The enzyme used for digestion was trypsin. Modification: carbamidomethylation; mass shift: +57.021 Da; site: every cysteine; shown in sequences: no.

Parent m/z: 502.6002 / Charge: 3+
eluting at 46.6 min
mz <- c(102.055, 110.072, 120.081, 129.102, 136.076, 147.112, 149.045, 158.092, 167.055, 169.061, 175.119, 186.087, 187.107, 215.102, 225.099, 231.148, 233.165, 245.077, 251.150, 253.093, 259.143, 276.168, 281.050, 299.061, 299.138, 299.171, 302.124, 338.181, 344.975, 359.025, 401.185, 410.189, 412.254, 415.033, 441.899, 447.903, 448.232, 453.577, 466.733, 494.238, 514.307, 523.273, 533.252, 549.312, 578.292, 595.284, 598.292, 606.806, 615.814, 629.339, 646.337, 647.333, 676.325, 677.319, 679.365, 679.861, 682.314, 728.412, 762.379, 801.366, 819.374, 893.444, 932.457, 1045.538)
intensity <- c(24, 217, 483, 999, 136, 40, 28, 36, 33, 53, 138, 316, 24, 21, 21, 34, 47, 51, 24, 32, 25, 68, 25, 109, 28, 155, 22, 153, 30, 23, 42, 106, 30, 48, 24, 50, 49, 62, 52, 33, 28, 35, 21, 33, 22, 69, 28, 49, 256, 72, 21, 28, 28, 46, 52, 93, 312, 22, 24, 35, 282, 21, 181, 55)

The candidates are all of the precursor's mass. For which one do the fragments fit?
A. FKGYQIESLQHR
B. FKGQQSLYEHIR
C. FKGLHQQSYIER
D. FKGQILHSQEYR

Option: D; peptide: FKGQILHSQEYR. Count of matched b and y ions: 4 for A, 6 for B, 4 for C and 13 for D.

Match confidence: 0.99
Assignments: imm E = 102.055; imm H = 110.072; imm F = 120.081; imm Y = 136.076; y1-NH3+ = 158.092; y1+ = 175.119; internal-GQ = 186.087; internal-HS = 225.099; internal-LH = 251.150; b2-NH3+ = 259.143; b2+ = 276.168; internal-GQI = 299.171; y2+ = 338.181; y6-H2O++ = 401.185; y6++ = 410.189; internal-GQIL = 412.254; y11+++ = 453.577; y7++ = 466.733; y8++ = 523.273; y4+ = 595.284; y10-H2O++ = 606.806; y10++ = 615.814; y11++ = 679.861; y5+ = 682.314; y6-H2O+ = 801.366; y6+ = 819.374; y7+ = 932.457; y8+ = 1045.538